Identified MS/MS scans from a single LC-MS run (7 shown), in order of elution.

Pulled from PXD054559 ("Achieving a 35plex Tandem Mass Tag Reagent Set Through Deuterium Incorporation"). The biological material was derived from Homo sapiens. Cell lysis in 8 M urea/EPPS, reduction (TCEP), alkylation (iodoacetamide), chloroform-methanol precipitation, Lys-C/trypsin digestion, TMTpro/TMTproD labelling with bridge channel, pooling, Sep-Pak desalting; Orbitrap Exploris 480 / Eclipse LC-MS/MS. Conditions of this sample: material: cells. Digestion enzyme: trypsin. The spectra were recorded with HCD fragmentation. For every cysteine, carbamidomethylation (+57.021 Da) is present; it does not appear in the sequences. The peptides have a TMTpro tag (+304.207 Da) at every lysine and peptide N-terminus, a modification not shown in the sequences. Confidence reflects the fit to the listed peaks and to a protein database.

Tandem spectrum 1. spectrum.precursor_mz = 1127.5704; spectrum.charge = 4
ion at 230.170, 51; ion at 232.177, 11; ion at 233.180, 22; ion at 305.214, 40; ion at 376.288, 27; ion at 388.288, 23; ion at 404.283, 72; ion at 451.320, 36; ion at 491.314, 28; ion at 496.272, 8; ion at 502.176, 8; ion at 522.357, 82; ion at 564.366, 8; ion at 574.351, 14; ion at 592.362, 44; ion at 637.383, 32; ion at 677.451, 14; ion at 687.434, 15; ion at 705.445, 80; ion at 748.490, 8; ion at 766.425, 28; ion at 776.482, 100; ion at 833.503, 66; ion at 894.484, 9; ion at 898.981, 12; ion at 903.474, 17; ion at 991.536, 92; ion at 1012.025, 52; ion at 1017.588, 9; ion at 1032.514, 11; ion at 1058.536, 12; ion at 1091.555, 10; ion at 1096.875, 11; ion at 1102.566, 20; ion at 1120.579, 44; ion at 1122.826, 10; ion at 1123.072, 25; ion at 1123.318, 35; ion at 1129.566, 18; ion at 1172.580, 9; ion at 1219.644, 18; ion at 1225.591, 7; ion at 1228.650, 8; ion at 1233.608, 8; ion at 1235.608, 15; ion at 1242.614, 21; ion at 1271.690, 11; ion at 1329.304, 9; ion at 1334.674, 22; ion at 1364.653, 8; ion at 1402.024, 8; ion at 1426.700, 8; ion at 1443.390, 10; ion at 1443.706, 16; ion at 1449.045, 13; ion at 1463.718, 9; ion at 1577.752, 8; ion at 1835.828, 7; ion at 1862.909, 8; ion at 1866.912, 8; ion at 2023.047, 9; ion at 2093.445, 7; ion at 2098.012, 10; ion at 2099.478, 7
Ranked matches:
  VSTLAGPSSDDENEEESKPEKEDEPQEDAK as its M+1 isotope (0.99)
Elemental formula: C165[13C]28H309N39[15N]8O74
Matched intensity: 83%
From protein: E3 ubiquitin-protein ligase HECTD1 (HECTD1, Q9ULT8)
Explained peaks:
* 305.214 = tag ion
* 376.288 = a1+
* 404.283 = b1+
* 451.320 = y1+
* 491.314 = b2+
* 496.272 = y6++
* 502.176 = internal ENEE
* 522.357 = y2+
* 564.366 = a3+
* 574.351 = b3-H2O+
* 592.362 = b3+
* 637.383 = y3+
* 677.451 = a4+
* 687.434 = b4-H2O+
* 705.445 = b4+
* 748.490 = a5+
* 766.425 = y4+
* 776.482 = b5+
* 833.503 = b6+
* 894.484 = y5+
* 898.981 = y10++
* 903.474 = internal PEKED
* 991.536 = y6+
* 1012.025 = y12++
* 1017.588 = b8+
* 1032.514 = internal PEKEDE
* 1102.566 = y7-H2O+
* 1120.579 = y7+
* 1122.826 = prec-H2O++++
* 1123.072 = prec-NH3++++
* 1123.318 = prec-NH3++++ 13C
* 1129.566 = b23+++
* 1172.580 = b24+++
* 1219.644 = b10+
* 1233.608 = b18-H2O++
* 1235.608 = y8+
* 1242.614 = b18++
* 1271.690 = y14++
* 1334.674 = b11+
* 1364.653 = y9+
* 1463.718 = b12+
* 1577.752 = b13+
* 1835.828 = b15+
* 2023.047 = y12+

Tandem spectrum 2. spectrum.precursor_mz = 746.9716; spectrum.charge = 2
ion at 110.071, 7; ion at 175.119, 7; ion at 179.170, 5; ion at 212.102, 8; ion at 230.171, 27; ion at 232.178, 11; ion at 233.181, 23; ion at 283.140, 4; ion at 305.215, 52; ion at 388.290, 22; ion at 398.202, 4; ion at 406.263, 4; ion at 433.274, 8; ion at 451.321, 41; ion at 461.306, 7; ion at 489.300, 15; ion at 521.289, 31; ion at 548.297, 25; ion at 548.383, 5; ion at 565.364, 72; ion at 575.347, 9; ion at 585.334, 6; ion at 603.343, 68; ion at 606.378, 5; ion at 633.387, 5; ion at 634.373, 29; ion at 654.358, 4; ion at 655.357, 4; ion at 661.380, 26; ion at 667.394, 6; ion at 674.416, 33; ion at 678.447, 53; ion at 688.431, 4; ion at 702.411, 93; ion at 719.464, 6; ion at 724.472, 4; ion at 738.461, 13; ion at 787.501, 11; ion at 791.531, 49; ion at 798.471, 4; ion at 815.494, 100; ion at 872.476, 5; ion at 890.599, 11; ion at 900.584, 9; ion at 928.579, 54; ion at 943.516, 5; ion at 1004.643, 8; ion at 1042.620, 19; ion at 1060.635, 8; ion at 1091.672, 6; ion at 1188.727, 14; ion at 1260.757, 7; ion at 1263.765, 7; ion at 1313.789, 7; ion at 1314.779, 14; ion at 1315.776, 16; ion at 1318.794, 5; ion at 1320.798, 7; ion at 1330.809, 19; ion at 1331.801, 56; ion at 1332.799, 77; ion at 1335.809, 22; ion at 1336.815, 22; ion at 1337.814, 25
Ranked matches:
  PSNVLINK (0.99)
Elemental formula: C55[13C]14H119N13[15N]4O18
Matched intensity: 55%
From protein: Dual specificity mitogen-activated protein kinase kinase 3 (MAP2K3, P46734)
Explained peaks:
* 305.215 = tag ion
* 451.321 = y1+
* 461.306 = a2+
* 489.300 = b2+
* 565.364 = y2+
* 575.347 = a3+
* 585.334 = b3-H2O+
* 603.343 = b3+
* 674.416 = a4+
* 678.447 = y3+
* 702.411 = b4+
* 738.461 = prec-NH3++
* 787.501 = a5+
* 791.531 = y4+
* 798.471 = b5-NH3+
* 815.494 = b5+
* 890.599 = y5+
* 900.584 = a6+
* 928.579 = b6+
* 1004.643 = y6+
* 1042.620 = b7+
* 1091.672 = y7+

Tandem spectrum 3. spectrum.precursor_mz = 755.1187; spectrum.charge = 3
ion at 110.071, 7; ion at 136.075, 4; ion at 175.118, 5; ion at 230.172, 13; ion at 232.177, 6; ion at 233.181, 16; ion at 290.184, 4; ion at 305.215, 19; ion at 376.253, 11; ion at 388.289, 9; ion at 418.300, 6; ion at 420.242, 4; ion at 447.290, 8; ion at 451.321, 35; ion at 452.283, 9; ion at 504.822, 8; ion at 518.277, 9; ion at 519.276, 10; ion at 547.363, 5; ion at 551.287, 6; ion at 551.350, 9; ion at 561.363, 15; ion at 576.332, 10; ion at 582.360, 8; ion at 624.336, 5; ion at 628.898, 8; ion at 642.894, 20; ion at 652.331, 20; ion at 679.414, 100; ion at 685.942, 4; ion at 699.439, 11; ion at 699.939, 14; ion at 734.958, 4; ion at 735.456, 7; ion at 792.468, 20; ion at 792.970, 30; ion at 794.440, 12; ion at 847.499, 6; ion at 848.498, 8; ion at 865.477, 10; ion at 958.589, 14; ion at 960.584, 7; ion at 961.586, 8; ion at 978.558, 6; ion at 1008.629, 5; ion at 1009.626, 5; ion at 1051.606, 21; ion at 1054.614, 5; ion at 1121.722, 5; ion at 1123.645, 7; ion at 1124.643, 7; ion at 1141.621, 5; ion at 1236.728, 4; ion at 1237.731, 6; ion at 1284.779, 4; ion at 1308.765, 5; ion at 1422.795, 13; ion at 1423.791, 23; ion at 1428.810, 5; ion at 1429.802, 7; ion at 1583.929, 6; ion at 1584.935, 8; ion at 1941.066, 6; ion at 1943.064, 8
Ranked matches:
  AAEKLYLADPMK as its M+1 isotope (0.99)
Elemental formula: C85[13C]21H175N17[15N]6O27S
Matched intensity: 55%
From protein: Signal recognition particle 9 kDa protein (SRP9, P49458)
Explained peaks:
* 136.075 = imm. Y
* 305.215 = tag ion
* 376.253 = b1+
* 447.290 = b2+
* 451.321 = y1+
* 504.822 = b4++
* 561.363 = b5++
* 576.332 = b3+
* 582.360 = y2+
* 642.894 = b6++
* 679.414 = y3+
* 699.439 = b7++
* 699.939 = b7++ 13C
* 734.958 = b8++
* 735.456 = b8++ 13C
* 792.468 = b9++
* 792.970 = b9++ 13C
* 794.440 = y4+
* 865.477 = y5+
* 978.558 = y6+
* 1008.629 = b4+
* 1009.626 = b4+ 13C
* 1121.722 = b5+
* 1141.621 = y7+
* 1284.779 = b6+
* 1583.929 = b9+
* 1584.935 = b9+ 13C

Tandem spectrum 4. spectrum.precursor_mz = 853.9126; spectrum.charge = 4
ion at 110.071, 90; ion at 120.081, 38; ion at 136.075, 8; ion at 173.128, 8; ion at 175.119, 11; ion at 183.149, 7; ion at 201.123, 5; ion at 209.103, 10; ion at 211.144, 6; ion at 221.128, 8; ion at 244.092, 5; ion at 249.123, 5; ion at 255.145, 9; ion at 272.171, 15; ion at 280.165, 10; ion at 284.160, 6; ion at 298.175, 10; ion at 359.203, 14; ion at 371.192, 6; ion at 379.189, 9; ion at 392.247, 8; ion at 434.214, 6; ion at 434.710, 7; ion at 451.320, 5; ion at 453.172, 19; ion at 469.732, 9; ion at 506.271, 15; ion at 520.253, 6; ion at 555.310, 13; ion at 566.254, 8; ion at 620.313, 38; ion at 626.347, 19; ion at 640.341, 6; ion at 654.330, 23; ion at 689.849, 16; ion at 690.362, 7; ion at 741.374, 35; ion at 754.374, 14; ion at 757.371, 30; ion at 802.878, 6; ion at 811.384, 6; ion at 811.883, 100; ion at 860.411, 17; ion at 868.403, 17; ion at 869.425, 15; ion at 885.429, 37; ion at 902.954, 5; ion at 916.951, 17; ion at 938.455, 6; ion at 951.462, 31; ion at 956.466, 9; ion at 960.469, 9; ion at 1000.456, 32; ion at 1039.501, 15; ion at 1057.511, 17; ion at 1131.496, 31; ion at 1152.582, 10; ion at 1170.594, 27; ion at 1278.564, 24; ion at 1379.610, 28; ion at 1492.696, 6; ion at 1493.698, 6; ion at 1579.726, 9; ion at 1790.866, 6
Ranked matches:
  SYADQSTLHAEDPLSITFMDQHNFSPR as its M+1 isotope (0.99)
Elemental formula: C143[13C]7H224N38[15N]2O49S
Matched intensity: 94%
From protein: Receptor-type tyrosine-protein phosphatase kappa (PTPRK, Q15262)
Explained peaks:
* 110.071 = imm. H
* 120.081 = imm. F
* 136.075 = imm. Y
* 173.128 = internal LS-CO
* 175.119 = y1+
* 183.149 = internal PL-CO
* 201.123 = internal LS
* 209.103 = internal HA
* 211.144 = internal PL
* 221.128 = internal TF-CO
* 244.092 = internal DQ
* 249.123 = internal TF
* 255.145 = y2-NH3+
* 272.171 = y2+
* 280.165 = internal PLS-H2O
* 298.175 = internal PLS
* 359.203 = y3+
* 379.189 = y6++
* 392.247 = b1+
* 434.214 = y7-H2O++
* 434.710 = y7-NH3++
* 453.172 = internal HAED
* 506.271 = y4+
* 555.310 = b2+
* 566.254 = y9++
* 620.313 = y5+
* 626.347 = b3+
* 654.330 = b9++
* 689.849 = b10++
* 741.374 = b4+
* 754.374 = b11++
* 757.371 = y6+
* 802.878 = b12-H2O++
* 811.883 = b12++
* 860.411 = b13++
* 868.403 = y7-NH3+
* 869.425 = b5+
* 885.429 = y7+
* 916.951 = b14++
* 938.455 = b6-H2O+
* 951.462 = b15-H2O++
* 956.466 = b6+
* 960.469 = b15++
* 1000.456 = y8+
* 1039.501 = b7-H2O+
* 1057.511 = b7+
* 1131.496 = y9+
* 1152.582 = b8-H2O+
* 1170.594 = b8+
* 1278.564 = y10+
* 1379.610 = y11+
* 1492.696 = y12+
* 1493.698 = y12+ 13C
* 1579.726 = y13+

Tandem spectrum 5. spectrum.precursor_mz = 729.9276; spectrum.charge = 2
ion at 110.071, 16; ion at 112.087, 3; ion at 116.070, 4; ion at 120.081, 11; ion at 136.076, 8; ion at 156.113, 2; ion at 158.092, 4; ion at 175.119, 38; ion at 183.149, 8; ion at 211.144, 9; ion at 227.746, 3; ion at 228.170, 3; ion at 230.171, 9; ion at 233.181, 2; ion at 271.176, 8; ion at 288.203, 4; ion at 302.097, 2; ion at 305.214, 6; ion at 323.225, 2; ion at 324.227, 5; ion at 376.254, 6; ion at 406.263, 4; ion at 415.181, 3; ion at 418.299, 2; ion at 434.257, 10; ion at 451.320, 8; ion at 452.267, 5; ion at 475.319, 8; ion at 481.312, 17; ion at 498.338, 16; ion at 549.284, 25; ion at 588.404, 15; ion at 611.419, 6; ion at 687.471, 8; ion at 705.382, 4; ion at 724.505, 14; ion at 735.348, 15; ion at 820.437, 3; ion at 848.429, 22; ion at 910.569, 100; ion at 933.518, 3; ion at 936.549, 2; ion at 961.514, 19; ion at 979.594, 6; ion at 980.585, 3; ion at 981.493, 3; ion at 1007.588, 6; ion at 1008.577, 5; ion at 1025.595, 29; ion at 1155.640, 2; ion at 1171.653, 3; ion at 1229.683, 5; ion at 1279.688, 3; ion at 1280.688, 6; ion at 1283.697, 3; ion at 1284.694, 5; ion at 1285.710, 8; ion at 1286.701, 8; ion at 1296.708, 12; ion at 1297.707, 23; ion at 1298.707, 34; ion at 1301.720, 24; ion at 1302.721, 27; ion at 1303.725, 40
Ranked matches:
  EN[+0.9840]GELLPILR (0.99)
Elemental formula: C59[13C]7H112N14[15N]2O20
Matched intensity: 54%
From protein: Glutaredoxin-3 (GLRX3, O76003)
Explained peaks:
* 112.087 = imm. R-NH3
* 158.092 = y1-NH3+
* 175.119 = y1+
* 183.149 = internal LP-CO
* 211.144 = internal LP
* 271.176 = y2-NH3+
* 288.203 = y2+
* 302.097 = internal N[+0.9840]GE
* 305.214 = tag ion
* 324.227 = internal LLP
* 406.263 = a1+
* 415.181 = internal N[+0.9840]GEL
* 434.257 = b1+
* 481.312 = y4-NH3+
* 498.338 = y4+
* 549.284 = b2+
* 611.419 = y5+
* 724.505 = y6+
* 735.348 = b4+
* 820.437 = a5+
* 848.429 = b5+
* 910.569 = y8+
* 933.518 = a6+
* 961.514 = b6+
* 1007.588 = y9-H2O+
* 1008.577 = y9-NH3+
* 1025.595 = y9+
* 1171.653 = b8+

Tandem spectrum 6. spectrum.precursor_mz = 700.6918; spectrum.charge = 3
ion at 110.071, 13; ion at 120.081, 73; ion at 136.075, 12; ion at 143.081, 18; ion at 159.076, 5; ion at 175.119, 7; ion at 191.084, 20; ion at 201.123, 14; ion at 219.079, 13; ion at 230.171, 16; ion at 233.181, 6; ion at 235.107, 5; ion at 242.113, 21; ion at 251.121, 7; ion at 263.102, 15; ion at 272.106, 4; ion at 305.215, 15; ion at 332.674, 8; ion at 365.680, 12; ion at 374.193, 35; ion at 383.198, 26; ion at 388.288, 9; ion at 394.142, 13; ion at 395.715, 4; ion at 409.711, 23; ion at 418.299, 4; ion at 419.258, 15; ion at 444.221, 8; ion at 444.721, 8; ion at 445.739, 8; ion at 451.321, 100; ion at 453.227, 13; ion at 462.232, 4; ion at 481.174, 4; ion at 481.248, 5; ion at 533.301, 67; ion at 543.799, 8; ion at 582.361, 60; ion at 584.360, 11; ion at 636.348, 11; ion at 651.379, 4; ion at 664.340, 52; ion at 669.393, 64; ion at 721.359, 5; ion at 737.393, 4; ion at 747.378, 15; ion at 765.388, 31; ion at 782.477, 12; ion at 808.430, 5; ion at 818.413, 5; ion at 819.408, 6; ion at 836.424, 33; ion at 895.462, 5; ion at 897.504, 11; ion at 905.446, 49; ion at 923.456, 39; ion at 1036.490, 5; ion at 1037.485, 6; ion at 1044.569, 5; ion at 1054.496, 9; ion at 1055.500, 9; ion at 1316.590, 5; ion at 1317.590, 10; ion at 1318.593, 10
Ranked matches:
  NNMTASMFDLSMK as its M+2 isotope (0.99)
Elemental formula: C77[13C]14H150N18[15N]4O27S3
Matched intensity: 73%
Explained peaks:
* 120.081 = imm. F
* 159.076 = internal AS
* 191.084 = internal SM-CO
* 201.123 = internal LS
* 219.079 = internal SM
* 235.107 = internal FD-CO
* 263.102 = internal FD
* 305.215 = tag ion
* 394.142 = internal MFD
* 419.258 = b1+
* 451.321 = y1+
* 481.174 = internal SMFD
* 533.301 = b2+
* 582.361 = y2+
* 636.348 = a3+
* 651.379 = y3-H2O+
* 664.340 = b3+
* 669.393 = y3+
* 737.393 = a4+
* 747.378 = b4-H2O+
* 765.388 = b4+
* 782.477 = y4+
* 808.430 = a5+
* 818.413 = b5-H2O+
* 836.424 = b5+
* 895.462 = a6+
* 897.504 = y5+
* 905.446 = b6-H2O+
* 923.456 = b6+
* 1036.490 = b7-H2O+
* 1037.485 = b7-H2O+ 13C
* 1044.569 = y6+
* 1054.496 = b7+
* 1055.500 = b7+ 13C
* 1316.590 = b9+
* 1317.590 = b9+ 13C
* 1318.593 = b9+ 13C2

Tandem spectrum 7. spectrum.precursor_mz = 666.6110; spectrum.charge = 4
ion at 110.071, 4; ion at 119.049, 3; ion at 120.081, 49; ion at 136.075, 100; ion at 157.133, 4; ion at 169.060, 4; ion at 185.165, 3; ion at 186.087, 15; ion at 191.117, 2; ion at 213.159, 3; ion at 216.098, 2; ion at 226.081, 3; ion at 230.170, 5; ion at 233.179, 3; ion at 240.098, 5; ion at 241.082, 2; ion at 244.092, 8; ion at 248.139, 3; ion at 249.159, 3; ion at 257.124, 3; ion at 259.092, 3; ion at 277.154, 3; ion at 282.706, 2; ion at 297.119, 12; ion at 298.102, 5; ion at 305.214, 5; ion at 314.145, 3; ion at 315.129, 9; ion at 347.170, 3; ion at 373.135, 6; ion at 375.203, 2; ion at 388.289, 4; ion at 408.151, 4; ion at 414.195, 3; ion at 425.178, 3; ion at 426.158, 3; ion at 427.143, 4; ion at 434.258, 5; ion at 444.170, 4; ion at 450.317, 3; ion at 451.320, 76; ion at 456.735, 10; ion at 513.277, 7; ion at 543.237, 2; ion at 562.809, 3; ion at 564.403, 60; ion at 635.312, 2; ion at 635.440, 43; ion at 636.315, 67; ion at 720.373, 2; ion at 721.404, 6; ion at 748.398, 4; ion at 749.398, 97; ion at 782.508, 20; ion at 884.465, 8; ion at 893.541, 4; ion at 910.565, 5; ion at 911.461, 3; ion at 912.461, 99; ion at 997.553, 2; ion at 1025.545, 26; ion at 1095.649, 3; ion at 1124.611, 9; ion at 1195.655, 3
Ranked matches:
  ESDIYIVANEEGQQFALK as its M+1 isotope (0.95)
Elemental formula: C107[13C]14H190N24[15N]4O38
Matched intensity: 89%
From protein: Serine/threonine-protein kinase RIO2 (RIOK2, Q9BVS4)
Explained peaks:
* 120.081 = imm. F
* 136.075 = imm. Y
* 185.165 = internal IV-CO
* 186.087 = internal AN
* 213.159 = internal IV
* 216.098 = internal NE-CO
* 226.081 = internal NE-H2O
* 241.082 = internal EE-H2O
* 244.092 = internal NE
* 249.159 = internal IY-CO
* 257.124 = internal QQ
* 259.092 = internal EE
* 277.154 = internal IY
* 282.706 = y2++
* 297.119 = internal ANE-H2O
* 305.214 = tag ion
* 314.145 = internal GQQ
* 315.129 = internal ANE
* 347.170 = internal QFA
* 373.135 = internal NEE
* 414.195 = internal VANE
* 434.258 = b1+
* 444.170 = internal ANEE
* 451.320 = y1+
* 564.403 = y2+
* 635.440 = y3+
* 636.315 = b3+
* 721.404 = a4+
* 749.398 = b4+
* 782.508 = y4+
* 884.465 = a5+
* 893.541 = y5-NH3+
* 910.565 = y5+
* 912.461 = b5+
* 997.553 = a6+
* 1025.545 = b6+
* 1095.649 = y7+
* 1124.611 = b7+
* 1195.655 = b8+